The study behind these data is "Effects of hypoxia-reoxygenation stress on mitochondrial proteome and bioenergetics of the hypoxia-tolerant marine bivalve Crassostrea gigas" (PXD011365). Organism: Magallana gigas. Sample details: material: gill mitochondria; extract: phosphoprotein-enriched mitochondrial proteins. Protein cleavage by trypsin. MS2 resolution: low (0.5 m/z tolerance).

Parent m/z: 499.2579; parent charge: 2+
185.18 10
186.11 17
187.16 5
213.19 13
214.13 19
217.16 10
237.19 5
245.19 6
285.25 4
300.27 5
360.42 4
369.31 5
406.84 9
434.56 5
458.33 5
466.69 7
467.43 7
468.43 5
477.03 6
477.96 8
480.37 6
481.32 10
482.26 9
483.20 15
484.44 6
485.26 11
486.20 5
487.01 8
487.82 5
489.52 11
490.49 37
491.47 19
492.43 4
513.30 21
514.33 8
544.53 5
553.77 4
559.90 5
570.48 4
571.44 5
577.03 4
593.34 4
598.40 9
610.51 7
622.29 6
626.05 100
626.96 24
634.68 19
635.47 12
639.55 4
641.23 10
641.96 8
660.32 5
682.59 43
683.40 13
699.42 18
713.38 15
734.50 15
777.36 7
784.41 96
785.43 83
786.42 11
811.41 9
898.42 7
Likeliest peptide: NVADIFYR - 98%
Mods: none
Elemental formula: C46H68N12O13
Monoisotopic mass: 996.5029 Da
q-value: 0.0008
Source protein: Consortin N-terminal domain-containing protein (A0A8W8I805)
Residues: 172-179
Precursor neutral mass: 996.501 Da
Annotated peaks:
185.18 10 ?
186.11 17 a2
187.16 5 ?
213.19 13 ?
214.13 19 b2
217.16 10 ?
237.19 5 ?
245.19 6 ?
285.25 4 b3
300.27 5 ?
360.42 4 ?
369.31 5 ?
406.84 9 ?
434.56 5 ?
458.33 5 ?
466.69 7 ?
467.43 7 ?
468.43 5 ?
477.03 6 ?
477.96 8 ?
480.37 6 ?
481.32 10 ?
482.26 9 ?
483.20 15 ?
484.44 6 ?
485.26 11 y3
486.20 5 ?
487.01 8 ?
487.82 5 ?
489.52 11 ?
490.49 37 p-H2O(2+)
491.47 19 ?
492.43 4 ?
513.30 21 b5
514.33 8 b5+i
544.53 5 ?
553.77 4 ?
559.90 5 ?
570.48 4 ?
571.44 5 ?
577.03 4 ?
593.34 4 ?
598.40 9 y4
610.51 7 ?
622.29 6 ?
626.05 100 ?
626.96 24 ?
634.68 19 ?
635.47 12 ?
639.55 4 ?
641.23 10 ?
641.96 8 ?
660.32 5 b6
682.59 43 ?
683.40 13 ?
699.42 18 ?
713.38 15 y5
734.50 15 ?
777.36 7 ?
784.41 96 y6
785.43 83 ?
786.42 11 ?
811.41 9 ?
898.42 7 ?